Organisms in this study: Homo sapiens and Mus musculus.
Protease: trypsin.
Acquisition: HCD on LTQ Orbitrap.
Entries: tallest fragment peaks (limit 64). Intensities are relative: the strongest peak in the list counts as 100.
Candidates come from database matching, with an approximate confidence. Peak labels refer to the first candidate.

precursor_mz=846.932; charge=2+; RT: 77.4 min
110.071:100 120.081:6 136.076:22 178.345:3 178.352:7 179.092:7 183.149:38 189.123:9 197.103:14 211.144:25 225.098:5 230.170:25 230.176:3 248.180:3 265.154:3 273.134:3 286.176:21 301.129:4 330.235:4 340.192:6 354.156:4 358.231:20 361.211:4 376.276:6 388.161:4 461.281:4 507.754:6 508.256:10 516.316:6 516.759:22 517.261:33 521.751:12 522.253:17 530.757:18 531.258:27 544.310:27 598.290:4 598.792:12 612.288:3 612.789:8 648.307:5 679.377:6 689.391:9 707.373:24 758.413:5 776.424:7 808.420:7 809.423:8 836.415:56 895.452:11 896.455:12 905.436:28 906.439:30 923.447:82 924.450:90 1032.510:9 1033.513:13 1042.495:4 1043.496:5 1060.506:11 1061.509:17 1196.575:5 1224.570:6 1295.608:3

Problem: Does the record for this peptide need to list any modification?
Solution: Yes, namely a TMT 6/10/11-plex tag on the N-terminus.

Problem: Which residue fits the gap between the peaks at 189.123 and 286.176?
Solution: The difference is 97.053, which corresponds to proline (P), residue mass 97.053.

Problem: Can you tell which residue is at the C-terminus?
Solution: It is glycine (G).

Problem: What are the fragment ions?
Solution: 189.123 [y2 +LG], 286.176 [y3 +P], 358.231 [b1 +(tmt)-Q], 544.310 [b2 +W], 707.373 [b3 +Y], 836.415 [b4 +E], 923.447 [b5 +S], 1060.506 [b6 +H], 530.757 [b6 2+], 612.288 [b7 2+ +Y], 809.423 [b11 2+], 905.436 [b5-H2O], 1042.495 [b6-H2O], 521.751 [b6-H2O 2+], 330.235 [a1], 516.316 [a2], 679.377 [a3], 808.420 [a4], 895.452 [a5], 1032.510 [a6], 183.149 [internal-LP-CO], 197.103 [internal-SH-CO], 211.144 [internal-LP], 225.098 [internal-SH], 273.134 [internal-HY-CO], 301.129 [internal-HY], 388.161 [internal-SHY], 110.071 [Imm-H], 136.076 [Imm-Y], 230.170 [tag ion], 896.455 [a5 13C], 906.439 [b5-H2O 13C], 924.450 [b5 13C], 1043.496 [b6-H2O 13C]

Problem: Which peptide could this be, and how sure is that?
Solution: (tmt)-QWYESHYALPLG - 0.99

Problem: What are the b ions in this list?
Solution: b1, b2, b3, b4, b5, b6, b7 and b11.

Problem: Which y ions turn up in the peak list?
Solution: y2 and y3.

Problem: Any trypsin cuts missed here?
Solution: The peptide contains none.

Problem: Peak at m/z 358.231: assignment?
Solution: m/z 358.231 corresponds to b1, i.e. the first residue (Q), charge 1+.